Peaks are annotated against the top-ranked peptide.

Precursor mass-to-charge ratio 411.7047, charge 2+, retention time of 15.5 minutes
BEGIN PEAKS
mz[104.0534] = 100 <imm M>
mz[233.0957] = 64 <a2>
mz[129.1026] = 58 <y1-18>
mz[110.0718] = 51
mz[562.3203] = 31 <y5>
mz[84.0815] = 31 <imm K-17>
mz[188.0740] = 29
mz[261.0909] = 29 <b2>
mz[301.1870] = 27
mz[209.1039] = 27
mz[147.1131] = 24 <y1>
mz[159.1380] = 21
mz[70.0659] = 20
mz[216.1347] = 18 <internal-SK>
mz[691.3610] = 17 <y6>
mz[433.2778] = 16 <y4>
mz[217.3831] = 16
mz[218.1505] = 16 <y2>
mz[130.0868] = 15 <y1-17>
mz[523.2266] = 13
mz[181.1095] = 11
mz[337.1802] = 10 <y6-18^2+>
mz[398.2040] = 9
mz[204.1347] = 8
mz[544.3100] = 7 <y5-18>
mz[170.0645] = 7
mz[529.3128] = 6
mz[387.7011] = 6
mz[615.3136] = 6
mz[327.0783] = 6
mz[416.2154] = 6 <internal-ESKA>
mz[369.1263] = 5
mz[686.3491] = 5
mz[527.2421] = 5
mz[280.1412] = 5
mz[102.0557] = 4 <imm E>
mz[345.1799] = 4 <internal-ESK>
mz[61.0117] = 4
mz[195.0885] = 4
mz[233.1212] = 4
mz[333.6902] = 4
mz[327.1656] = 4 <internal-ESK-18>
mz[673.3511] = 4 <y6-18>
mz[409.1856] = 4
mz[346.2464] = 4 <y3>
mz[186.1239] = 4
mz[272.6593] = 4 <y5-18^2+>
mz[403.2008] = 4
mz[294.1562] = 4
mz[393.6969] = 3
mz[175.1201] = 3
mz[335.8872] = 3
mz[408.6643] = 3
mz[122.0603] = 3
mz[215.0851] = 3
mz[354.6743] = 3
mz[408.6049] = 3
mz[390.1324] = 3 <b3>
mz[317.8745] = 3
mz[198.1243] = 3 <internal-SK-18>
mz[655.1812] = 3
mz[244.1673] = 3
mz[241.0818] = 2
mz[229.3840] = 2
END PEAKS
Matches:
- MEESKAK [99%]
Modifications: none; Formula: C33H59N9O13S; Precursor mass error: -0.6 ppm; Backbone bonds with an ion: 6 of 6; Species: Mus musculus; Observed mass: 821.395 Da; Order not shown by the fragments: none

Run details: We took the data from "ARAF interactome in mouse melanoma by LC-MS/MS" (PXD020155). Biological source: Mus musculus. The protease here was trypsin. Which instrument and fragmentation? Q Exactive HF-X and HCD.